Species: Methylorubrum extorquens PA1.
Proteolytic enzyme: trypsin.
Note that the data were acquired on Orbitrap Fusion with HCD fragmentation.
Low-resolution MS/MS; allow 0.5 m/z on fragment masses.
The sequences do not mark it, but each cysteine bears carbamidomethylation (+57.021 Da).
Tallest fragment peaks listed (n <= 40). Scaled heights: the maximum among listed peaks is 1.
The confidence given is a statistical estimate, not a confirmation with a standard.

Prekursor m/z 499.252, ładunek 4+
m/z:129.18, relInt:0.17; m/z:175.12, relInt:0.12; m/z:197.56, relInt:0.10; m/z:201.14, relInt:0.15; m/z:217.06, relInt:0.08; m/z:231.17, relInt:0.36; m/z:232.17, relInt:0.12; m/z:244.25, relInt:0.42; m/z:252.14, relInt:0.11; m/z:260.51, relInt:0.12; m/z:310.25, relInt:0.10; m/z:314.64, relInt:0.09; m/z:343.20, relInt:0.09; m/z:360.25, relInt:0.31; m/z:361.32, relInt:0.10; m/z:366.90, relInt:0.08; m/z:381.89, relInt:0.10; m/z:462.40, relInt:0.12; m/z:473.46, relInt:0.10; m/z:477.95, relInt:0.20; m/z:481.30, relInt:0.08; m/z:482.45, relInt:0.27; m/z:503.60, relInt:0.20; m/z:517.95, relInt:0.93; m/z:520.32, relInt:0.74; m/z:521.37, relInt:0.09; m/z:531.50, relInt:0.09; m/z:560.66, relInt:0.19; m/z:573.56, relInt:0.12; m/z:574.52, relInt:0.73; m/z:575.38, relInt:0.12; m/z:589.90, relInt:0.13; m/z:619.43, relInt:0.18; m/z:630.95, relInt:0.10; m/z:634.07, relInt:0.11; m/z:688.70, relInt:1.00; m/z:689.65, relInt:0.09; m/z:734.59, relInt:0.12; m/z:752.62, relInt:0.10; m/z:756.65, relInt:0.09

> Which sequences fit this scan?
TEVPRAHGDALLDVCQGR 99%

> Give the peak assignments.
m/z 175.12: y1
m/z 231.17: b2
m/z 232.17: y2
m/z 310.25: y5 2+
m/z 343.20: y3-NH3
m/z 360.25: y3
m/z 361.32: y3 isotope
m/z 473.46: b9-H2O 2+
m/z 482.45: b9 2+
m/z 517.95: b10 2+
m/z 520.32: y4
m/z 521.37: y4 isotope
m/z 574.52: b11 2+
m/z 619.43: y5
m/z 630.95: b12 2+
m/z 688.70: b13 2+

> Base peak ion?
For m/z 688.70, the assignment is b13 2+: the first 13 residues (TEVPRAHGDALLD), charge 2+.

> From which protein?
CYTH domain-containing protein (TK0001_5342, A0A2N9AX98), residues 65 to 82 (other genes whose proteins hold it: 1).

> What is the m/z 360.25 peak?
The signal at m/z 360.25 corresponds to y3, namely the last 3 residues (QGR), charge 1+.